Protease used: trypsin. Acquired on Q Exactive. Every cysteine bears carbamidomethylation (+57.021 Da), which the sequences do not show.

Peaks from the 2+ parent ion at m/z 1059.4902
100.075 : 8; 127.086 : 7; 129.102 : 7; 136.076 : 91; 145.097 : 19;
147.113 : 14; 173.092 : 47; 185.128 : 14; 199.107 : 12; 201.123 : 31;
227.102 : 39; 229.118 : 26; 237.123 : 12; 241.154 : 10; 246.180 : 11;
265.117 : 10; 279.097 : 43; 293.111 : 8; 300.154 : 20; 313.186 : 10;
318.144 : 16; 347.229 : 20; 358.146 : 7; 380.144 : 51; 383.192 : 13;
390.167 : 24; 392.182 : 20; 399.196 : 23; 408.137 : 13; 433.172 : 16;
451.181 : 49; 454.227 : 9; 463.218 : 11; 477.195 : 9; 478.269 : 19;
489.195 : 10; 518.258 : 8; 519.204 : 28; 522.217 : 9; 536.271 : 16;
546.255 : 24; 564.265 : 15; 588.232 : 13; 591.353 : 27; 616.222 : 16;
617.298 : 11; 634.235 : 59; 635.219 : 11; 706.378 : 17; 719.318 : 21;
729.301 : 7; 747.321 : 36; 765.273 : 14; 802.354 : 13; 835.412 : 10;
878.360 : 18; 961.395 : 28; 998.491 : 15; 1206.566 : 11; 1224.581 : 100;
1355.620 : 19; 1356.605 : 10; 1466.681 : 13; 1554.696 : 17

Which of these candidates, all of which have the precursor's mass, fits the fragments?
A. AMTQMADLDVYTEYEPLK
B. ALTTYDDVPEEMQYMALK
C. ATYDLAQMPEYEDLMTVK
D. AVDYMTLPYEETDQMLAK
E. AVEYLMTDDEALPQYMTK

Answer: C
The b and y ions that match come to 1 for A, 2 for B, 12 for C, 1 for D and 3 for E.

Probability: 0.99
Fragment matches: 129.102 y1-H2O, 136.076 Y immonium, 145.097 a2, 147.113 y1, 173.092 b2, 185.128 internal LA, 199.107 internal PE-CO, 201.123 internal TV, 227.102 internal PE, 229.118 internal DL, 237.123 internal TY-CO, 246.180 y2, 265.117 internal TY, 279.097 internal YD, 293.111 internal EY, 300.154 internal DLA, 313.186 internal LAQ, 318.144 b3-H2O, 347.229 y3, 380.144 internal TYD, 390.167 internal PEY, 392.182 internal YDL, 408.137 internal YED, 433.172 b4-H2O, 451.181 b4, 463.218 internal YDLA, 478.269 y4, 519.204 internal PEYE, 536.271 a5, 546.255 b5-H2O, 564.265 b5, 591.353 y5, 617.298 b6-H2O, 634.235 internal PEYED, 706.378 y6, 747.321 internal PEYEDL, 998.491 y8, 1206.566 y10-H2O, 1224.581 y10, 1355.620 y11